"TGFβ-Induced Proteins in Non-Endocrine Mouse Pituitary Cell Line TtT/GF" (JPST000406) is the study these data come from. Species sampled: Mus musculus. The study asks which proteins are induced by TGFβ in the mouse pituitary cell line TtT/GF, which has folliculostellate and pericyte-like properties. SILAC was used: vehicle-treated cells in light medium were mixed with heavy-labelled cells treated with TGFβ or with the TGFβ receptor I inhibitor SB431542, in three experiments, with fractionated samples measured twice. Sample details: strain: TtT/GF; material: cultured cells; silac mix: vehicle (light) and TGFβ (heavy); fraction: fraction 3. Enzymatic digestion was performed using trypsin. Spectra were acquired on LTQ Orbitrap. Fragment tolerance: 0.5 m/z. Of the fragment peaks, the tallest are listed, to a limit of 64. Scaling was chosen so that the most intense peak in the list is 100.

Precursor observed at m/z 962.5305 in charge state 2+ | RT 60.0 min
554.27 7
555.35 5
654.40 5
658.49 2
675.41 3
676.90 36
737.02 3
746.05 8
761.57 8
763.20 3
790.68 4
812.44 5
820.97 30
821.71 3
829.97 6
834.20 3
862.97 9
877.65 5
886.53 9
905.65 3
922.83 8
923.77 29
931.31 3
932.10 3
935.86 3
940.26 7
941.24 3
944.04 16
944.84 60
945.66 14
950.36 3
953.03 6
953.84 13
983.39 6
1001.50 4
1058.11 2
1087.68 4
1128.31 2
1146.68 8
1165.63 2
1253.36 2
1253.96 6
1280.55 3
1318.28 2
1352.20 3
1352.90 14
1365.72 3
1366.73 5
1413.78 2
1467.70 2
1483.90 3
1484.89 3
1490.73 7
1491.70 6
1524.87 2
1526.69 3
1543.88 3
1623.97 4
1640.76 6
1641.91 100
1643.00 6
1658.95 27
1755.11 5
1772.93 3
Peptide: QATVGDVNTDR[+6.0201]PGLLDLK[+6.0201]
ID confidence: 99%
Alternative assignments: -
PTMs: a heavy SILAC label on R11 and a heavy SILAC label on K18
Monoisotopic mass: 1923.0464 Da
Precursor error: +0.0 ppm
Explained intensity: 57%
Bonds covered: 10 of 17
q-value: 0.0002
Source protein: Acyl-CoA-binding protein (Dbi, P31786)
Protein's organism: Mus musculus
Stretches of unproven order: Q1-A2, G5-D6, N8-T9, P12-L15, L17-K18
Peak identities: [(554.27, "b6-H2O"), (654.40, "b7-NH3"), (676.90, "y12^2"), (761.57, "y7"), (763.20, "y14^2"), (820.97, "b16-H2O^2"), (862.97, "y16^2"), (886.53, "b9"), (905.65, "y8-H2O"), (923.77, "y8"), (953.84, "precursor-H2O^2"), (1001.50, "b10"), (1146.68, "b11-NH3"), (1253.96, "y11"), (1352.90, "y12"), (1413.78, "b14-NH3"), (1524.87, "y14"), (1543.88, "b15"), (1623.97, "y15"), (1641.91, "b16-NH3"), (1643.00, "b16-NH3 M+1"), (1658.95, "b16")]